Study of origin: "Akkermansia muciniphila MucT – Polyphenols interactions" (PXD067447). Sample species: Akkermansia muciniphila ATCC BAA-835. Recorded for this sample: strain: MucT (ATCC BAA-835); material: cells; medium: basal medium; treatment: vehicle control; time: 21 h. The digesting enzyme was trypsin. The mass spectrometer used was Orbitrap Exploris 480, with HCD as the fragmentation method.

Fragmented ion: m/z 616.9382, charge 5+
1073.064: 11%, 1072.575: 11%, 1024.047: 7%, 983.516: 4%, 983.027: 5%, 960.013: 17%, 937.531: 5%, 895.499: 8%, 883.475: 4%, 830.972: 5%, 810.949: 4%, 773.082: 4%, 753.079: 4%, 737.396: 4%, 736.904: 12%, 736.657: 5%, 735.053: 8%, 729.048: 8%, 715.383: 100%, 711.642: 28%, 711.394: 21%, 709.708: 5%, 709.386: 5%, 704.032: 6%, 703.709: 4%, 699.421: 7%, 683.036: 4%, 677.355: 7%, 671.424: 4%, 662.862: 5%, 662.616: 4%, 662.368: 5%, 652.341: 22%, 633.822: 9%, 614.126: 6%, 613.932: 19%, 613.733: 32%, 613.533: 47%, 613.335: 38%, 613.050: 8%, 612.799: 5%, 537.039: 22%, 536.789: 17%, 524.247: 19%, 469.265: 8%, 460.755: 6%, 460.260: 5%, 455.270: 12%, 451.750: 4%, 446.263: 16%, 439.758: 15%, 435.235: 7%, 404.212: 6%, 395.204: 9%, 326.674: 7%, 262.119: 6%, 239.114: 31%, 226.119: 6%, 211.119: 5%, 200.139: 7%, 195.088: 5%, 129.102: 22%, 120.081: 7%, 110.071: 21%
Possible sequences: {"HTPVKFNIPQEEAVERLVDLIKEYGR": "highly likely"}
Modifications: none | Formula: C139H222N38O41 | Theoretical neutral mass: 3079.6455 Da | Precursor error: +3.0 ppm | Explained intensity: 63% | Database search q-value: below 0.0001 | Residues whose order the peaks leave open: H1-T2, P3-V4, K5-N7, A13-D19, Y24-R26
Interpreted peaks: 110.071 immonium H, 120.081 immonium F, 211.119 a2, 226.119 internal PQ, 239.114 b2, 262.119 internal FN, 326.674 y5++, 395.204 y3, 404.212 b7-NH3++, 435.235 b4, 439.758 y7++, 460.260 b8-H2O++, 460.755 b8-NH3++, 469.265 b8++, 524.247 y4, 613.335 precursor-H2O^5, 613.533 precursor-NH3^5, 613.733 precursor-NH3^5 iso1, 613.932 precursor-NH3^5 iso2, 652.341 y5, 683.036 y17+++, 699.421 internal PVKFNI, 715.383 y18+++, 735.053 b19+++, 753.079 y19+++, 830.972 y14++, 895.499 y15++, 937.531 b8, 960.013 y16++, 1024.047 y17++, 1072.575 y18++